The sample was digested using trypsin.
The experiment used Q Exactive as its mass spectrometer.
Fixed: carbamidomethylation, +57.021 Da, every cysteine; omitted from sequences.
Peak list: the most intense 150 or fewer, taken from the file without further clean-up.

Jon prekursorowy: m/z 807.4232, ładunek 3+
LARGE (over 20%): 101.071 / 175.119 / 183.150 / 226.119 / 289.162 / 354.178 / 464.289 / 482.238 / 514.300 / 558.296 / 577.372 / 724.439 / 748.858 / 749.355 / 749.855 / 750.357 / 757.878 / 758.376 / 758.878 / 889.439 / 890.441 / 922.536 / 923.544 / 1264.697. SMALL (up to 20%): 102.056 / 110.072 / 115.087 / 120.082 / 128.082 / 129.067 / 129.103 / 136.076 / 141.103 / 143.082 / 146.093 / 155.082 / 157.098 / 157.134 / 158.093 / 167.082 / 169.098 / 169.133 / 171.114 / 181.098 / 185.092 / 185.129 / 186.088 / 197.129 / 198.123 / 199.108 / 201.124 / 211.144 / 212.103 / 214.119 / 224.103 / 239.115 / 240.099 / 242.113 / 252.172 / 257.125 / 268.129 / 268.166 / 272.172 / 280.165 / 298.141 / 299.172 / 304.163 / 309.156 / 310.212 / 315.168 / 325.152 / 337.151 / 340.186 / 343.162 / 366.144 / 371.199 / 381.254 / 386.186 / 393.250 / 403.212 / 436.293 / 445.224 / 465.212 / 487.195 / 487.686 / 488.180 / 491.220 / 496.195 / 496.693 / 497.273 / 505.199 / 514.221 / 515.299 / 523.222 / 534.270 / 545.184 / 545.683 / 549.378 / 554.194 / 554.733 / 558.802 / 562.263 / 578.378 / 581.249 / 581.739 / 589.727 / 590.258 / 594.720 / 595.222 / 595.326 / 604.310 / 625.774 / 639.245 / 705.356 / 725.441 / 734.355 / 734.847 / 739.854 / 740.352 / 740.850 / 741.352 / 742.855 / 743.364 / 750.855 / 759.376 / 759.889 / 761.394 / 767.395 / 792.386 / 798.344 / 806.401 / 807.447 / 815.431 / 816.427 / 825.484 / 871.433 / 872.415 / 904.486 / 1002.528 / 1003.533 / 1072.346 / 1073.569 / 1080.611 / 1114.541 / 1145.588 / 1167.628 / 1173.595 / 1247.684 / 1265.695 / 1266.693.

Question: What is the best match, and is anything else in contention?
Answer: LAT[Phospho]PVLPQQQPSGTPTPIPIER [very strong, 99%]

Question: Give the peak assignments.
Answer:
101.071  imm(Q)
102.056  imm(E)
157.134  a2
158.093  y1-17
175.119  y1
185.129  b2
224.103  int. PSG-18
242.113  int. PSG
268.166  b3-98
304.163  y2
310.212  int. PVL
340.186  int. PIE
343.162  int. PSGT
354.178  int. PQQ
366.144  b3
464.289  b5-98
482.238  int. PQQQ
497.273  y4-17
514.300  y4
515.299  y4 M+1
534.270  a5
562.263  b5
577.372  b6-98
578.378  b6-98 M+1
724.439  y6
725.441  y6 M+1
825.484  y7
922.536  y8
923.544  y8 M+1
1080.611  y10
1145.588  y21-17(2+)
1167.628  y11
1247.684  y12-17
1264.697  y12
1265.695  y12 M+1
1266.693  y12 M+2

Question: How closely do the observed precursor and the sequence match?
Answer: Taking 807.4244 as the calculated m/z, the error equals -1.4 ppm.

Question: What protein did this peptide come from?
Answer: Transmembrane domain transporter (NCU03783, Q1K7A0), residues 57 to 78.